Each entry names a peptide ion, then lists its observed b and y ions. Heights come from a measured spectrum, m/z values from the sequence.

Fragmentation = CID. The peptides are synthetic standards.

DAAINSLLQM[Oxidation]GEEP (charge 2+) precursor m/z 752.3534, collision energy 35
  [245.11,29] "y2"
  [258.11,83] "b3"
  [371.19,144] "b4"
  [374.16,18] "y3"
  [431.18,57] "y4"
  [485.24,77] "b5"
  [572.27,74] "b6"
  [578.21,274] "y5"
  [685.35,376] "b7"
  [706.27,704] "y6"
  [798.44,419] "b8"
  [819.36,366] "y7"
  [926.49,220] "b9"
  [932.44,88] "y8"
  [1019.47,117] "y9"
  [1073.53,162] "b10"
  [1133.51,327] "y10"
  [1246.60,63] "y11"
  [1259.59,421] "b12"
  [1388.64,1000] "b13"
  [1388.67,1000] "y13"

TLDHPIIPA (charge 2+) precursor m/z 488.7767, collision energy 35
  [187.11,540] "y2"
  [215.14,10] "b2"
  [234.12,1] "b4^2"
  [282.64,1] "b5^2"
  [300.19,22] "y3"
  [324.20,2] "y6^2"
  [330.17,2] "b3"
  [339.18,1] "b6^2"
  [381.71,3] "y7^2"
  [395.73,7] "b7^2"
  [413.28,3] "y4"
  [438.25,2] "y8^2"
  [444.25,117] "b8^2"
  [467.22,13] "b4"
  [510.33,7] "y5"
  [564.28,1] "b5"
  [647.39,2] "y6"
  [677.36,29] "b6"
  [762.41,38] "y7"
  [790.45,1000] "b7"
  [875.50,1] "y8"
  [887.50,1] "b8"

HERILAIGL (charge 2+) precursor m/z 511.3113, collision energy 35
  [189.12,74] "y2"
  [267.11,37] "b2"
  [268.65,10] "b4^2"
  [302.21,50] "y3"
  [325.19,53] "b5^2"
  [360.71,404] "b6^2"
  [373.24,27] "y4"
  [378.26,1] "y7^2"
  [417.25,1000] "b7^2"
  [423.21,33] "b3"
  [442.78,1] "y8^2"
  [445.76,616] "b8^2"
  [486.33,8] "y5"
  [536.29,25] "b4"
  [599.41,5] "y6"
  [649.38,150] "b5"
  [720.42,397] "b6"
  [755.51,84] "y7"
  [833.50,207] "b7"
  [884.56,85] "y8"
  [890.52,68] "b8"

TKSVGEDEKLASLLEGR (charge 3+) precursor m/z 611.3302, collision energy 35
  [175.12,6] "y1"
  [181.10,1] "y3^2"
  [230.15,350] "b2"
  [232.14,249] "y2"
  [237.14,1] "b5^2"
  [294.18,4] "y5^2"
  [317.18,86] "b3"
  [359.17,2] "b7^2"
  [361.18,247] "y3"
  [373.21,35] "y7^2"
  [416.25,139] "b4"
  [429.76,39] "y8^2"
  [473.27,30] "b5"
  [474.27,640] "y4"
  [493.80,111] "y9^2"
  [544.29,422] "b10^2"
  [558.32,721] "y10^2"
  [579.80,411] "b11^2"
  [587.35,303] "y5"
  [602.31,113] "b6"
  [615.84,48] "y11^2"
  [623.32,70] "b12^2"
  [674.38,964] "y6"
  [679.86,567] "b13^2"
  [680.36,567] "y12^2"
  [708.87,608] "y13^2"
  [717.34,682] "b7"
  [736.40,252] "b14^2"
  [745.42,1000] "y7"
  [758.40,473] "y14^2"
  [800.93,364] "b15^2"
  [829.44,39] "b16^2"
  [846.38,148] "b8"
  [858.50,567] "y8"
  [974.48,175] "b9"
  [986.60,46] "y9"
  [1087.56,22] "b10"
  [1115.64,46] "y10"
  [1158.60,20] "b11"
  [1230.67,15] "y11"
  [1245.63,3] "b12"
  [1358.72,1] "b13"
  [1359.71,4] "y12"
  [1416.73,4] "y13"

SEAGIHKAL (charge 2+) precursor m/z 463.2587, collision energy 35
  [132.10,9] "y1"
  [203.14,116] "y2"
  [217.08,509] "b2"
  [234.65,7] "y4^2"
  [288.12,137] "b3"
  [291.19,26] "y5^2"
  [298.15,7] "b6^2"
  [319.70,66] "y6^2"
  [331.23,291] "y3"
  [345.14,101] "b4"
  [355.22,1000] "y7^2"
  [362.19,70] "b7^2"
  [397.71,769] "b8^2"
  [419.74,59] "y8^2"
  [458.22,9] "b5"
  [468.29,119] "y4"
  [581.38,71] "y5"
  [595.28,198] "b6"
  [638.40,337] "y6"
  [709.44,564] "y7"
  [723.38,235] "b7"
  [794.42,60] "b8"
  [838.48,3] "y8"

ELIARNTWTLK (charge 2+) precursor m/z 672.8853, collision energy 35
  [243.13,107] "b2"
  [260.20,148] "y2"
  [292.18,3] "b5^2"
  [356.22,25] "b3"
  [361.24,259] "y3"
  [427.26,23] "b4"
  [492.77,19] "b8^2"
  [495.28,62] "y8^2"
  [543.29,92] "b9^2"
  [547.32,106] "y4"
  [551.82,264] "y9^2"
  [583.36,87] "b5"
  [608.36,424] "y10^2"
  [648.37,44] "y5"
  [697.40,53] "b6"
  [762.41,60] "y6"
  [798.45,136] "b7"
  [918.52,37] "y7"
  [984.53,372] "b8"
  [989.55,181] "y8"
  [1085.57,545] "b9"
  [1102.64,70] "y9"
  [1198.66,1000] "b10"

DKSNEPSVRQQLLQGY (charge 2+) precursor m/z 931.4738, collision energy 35
  [331.16,27] "b3"
  [367.16,55] "y3"
  [429.20,4] "b8^2"
  [445.20,32] "b4"
  [480.25,52] "y4"
  [503.28,6] "y8^2"
  [507.25,3] "b9^2"
  [552.81,4] "y9^2"
  [571.28,3] "b10^2"
  [574.25,149] "b5"
  [593.33,26] "y5"
  [596.33,9] "y10^2"
  [635.31,30] "b11^2"
  [644.85,23] "y11^2"
  [671.30,33] "b6"
  [691.85,105] "b12^2"
  [709.38,5] "y12^2"
  [721.39,24] "y6"
  [748.40,166] "b13^2"
  [758.33,29] "b7"
  [766.40,14] "y13^2"
  [809.91,78] "y14^2"
  [812.43,761] "b14^2"
  [840.94,357] "b15^2"
  [849.45,53] "y7"
  [857.40,103] "b8"
  [873.96,560] "y15^2"
  [1005.55,237] "y8"
  [1013.50,96] "b9"
  [1104.62,55] "y9"
  [1141.56,80] "b10"
  [1191.65,45] "y10"
  [1269.62,163] "b11"
  [1288.70,1000] "y11"
  [1382.70,244] "b12"
  [1417.74,80] "y12"
  [1495.79,288] "b13"
  [1531.79,61] "y13"
  [1618.82,102] "y14"
  [1623.84,2] "b14"

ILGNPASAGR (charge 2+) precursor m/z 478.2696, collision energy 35
  [175.12,7] "y1"
  [227.18,306] "b2"
  [231.13,1] "y5^2"
  [232.14,31] "y2"
  [279.65,109] "y6^2"
  [284.20,41] "b3"
  [303.18,63] "y3"
  [336.67,20] "y7^2"
  [365.19,18] "y8^2"
  [390.21,74] "y4"
  [398.24,369] "b4"
  [421.73,122] "y9^2"
  [461.25,78] "y5"
  [495.29,8] "b5"
  [558.30,866] "y6"
  [566.33,21] "b6"
  [653.36,8] "b7"
  [672.34,80] "y7"
  [724.40,12] "b8"
  [729.36,1000] "y8"
  [781.42,4] "b9"
  [842.45,56] "y9"